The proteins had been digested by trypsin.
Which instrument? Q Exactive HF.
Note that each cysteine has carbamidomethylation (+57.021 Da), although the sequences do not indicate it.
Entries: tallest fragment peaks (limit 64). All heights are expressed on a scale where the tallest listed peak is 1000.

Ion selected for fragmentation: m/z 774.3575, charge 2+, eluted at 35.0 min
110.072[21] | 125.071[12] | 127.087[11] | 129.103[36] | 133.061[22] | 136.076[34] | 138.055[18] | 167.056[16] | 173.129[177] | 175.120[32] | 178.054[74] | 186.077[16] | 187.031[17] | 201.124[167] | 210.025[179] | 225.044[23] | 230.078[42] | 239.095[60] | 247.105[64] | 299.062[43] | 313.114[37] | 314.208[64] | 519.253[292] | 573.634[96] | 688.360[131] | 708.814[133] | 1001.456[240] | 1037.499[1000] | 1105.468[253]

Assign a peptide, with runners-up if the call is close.
SLLEHDRADYTNN, very strong

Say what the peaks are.
y1+ (133.061) | y2+ (247.105) | y9+ (1105.468) | b2+ (201.124) | b3+ (314.208) | b9+ (1037.499) | b9++ (519.253) | y2-NH3+ (230.078) | a2+ (173.129) | imm H (110.072) | imm Y (136.076)

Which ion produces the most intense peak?
m/z 1037.499 represents b9+, namely the first 9 residues (SLLEHDRAD), charge 1+.